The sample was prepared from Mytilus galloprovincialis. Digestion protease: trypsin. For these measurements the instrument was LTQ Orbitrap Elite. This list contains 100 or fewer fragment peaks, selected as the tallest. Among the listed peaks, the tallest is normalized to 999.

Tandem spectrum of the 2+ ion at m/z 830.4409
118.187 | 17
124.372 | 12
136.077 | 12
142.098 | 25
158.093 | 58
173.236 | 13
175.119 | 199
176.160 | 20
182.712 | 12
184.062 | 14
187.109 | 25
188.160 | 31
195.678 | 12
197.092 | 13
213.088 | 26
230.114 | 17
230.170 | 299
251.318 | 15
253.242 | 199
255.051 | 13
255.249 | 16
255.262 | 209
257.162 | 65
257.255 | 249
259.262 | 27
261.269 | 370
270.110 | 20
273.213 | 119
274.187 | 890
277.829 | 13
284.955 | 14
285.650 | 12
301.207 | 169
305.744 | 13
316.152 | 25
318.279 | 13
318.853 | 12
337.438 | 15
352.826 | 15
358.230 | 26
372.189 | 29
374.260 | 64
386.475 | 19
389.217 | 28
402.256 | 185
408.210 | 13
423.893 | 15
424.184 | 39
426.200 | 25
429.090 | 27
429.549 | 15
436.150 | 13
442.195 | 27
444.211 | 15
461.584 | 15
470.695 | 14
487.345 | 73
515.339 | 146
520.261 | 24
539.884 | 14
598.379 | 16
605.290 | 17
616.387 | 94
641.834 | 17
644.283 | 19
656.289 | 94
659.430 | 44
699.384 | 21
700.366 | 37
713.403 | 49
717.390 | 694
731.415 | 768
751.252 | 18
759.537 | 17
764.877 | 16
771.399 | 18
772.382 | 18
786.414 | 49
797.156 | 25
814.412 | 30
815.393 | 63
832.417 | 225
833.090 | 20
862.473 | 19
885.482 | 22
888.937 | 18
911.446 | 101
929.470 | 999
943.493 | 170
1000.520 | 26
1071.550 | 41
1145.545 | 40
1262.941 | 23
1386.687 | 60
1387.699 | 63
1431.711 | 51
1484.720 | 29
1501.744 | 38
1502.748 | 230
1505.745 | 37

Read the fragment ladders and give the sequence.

The precursor m/z of 830.4409 at charge 2+ translates to a neutral mass of 1658.867 Da.

y ladder, read from the C-terminal end, beginning with water plus a proton (19.018):
y1 175.119: +156.101 = R
y2 274.187: +99.068 = V
y3 389.217: +115.030 = D
y? 717.390: +328.173 = an unresolved gap
y? 832.417: +115.027 = perhaps D
y? 929.470: +97.053 = P
y? 1145.545: +216.075 = tentatively D + T, or E + S, order unknown
From: last y ion; to: whole peptide (MH+); difference: 514.33 = tentatively V + W, after taking off the terminal +229.16, order unknown

b ions in order from the N-terminus, measured from a proton (1.007):
b1 301.207: +300.200 = A with the terminal +229.16
b2 402.256: +101.049 = T
b3 515.339: +113.083 = L/I
b4 616.387: +101.048 = T
b5 731.415: +115.028 = D
b7 943.493: +212.078 = tentatively D + P, order unknown
b8 1000.520: +57.027 = G
b9 1071.550: +71.030 = A
b? 1386.687: +315.137 = tentatively E + W, order unknown
MH+ less water exceeds the last b ion by 255.18, corresponding to tentatively R + V, order unknown

Between the cleavages of b 1071.550 and y 389.217, by the precursor mass: 200.11 = tentatively L/I + S, or T + V, order unknown

Putting the steps together: [TMT6plex]-ATLTDP[115.027]GA[200.11]DVR. This is not a full sequence. Leu and Ile weigh the same, so both are written L.

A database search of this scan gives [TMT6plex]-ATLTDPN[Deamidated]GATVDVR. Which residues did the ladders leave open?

The gap of 115.027 is N[Deamidated], calculated 115.027.
The gap of 200.11 is TV, calculated 200.116.
Total: 1658.868 Da calculated, 1658.867 Da from the precursor.

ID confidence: 99%
Matched peaks: 929.47 is y9, 274.19 is y2, 731.42 is b5, 717.39 is y7, 230.17 is whole tag, 832.42 is y8, 175.12 is y1, 402.26 is b2, 943.49 is b7, 301.21 is b1, 515.34 is b3, 273.21 is a1, 616.39 is b4, 487.35 is a3, 257.16 is y2-NH3, 374.26 is a2, 1387.70 is b12 M+1, 815.39 is y8-NH3, 1386.69 is b12, 158.09 is y1-NH3, 713.40 is b5-H2O, 1071.55 is b9, 1145.55 is y11, 700.37 is y7-NH3, 814.41 is y8-H2O, 372.19 is y3-NH3, 389.22 is y3, 442.20 is PN[Deamidated]GAT internal, 1000.52 is b8, 213.09 is DP internal, 316.15 is TVD internal, 699.38 is y7-H2O, 270.11 is PN[Deamidated]G internal, 230.11 is GAT internal, 598.38 is b4-H2O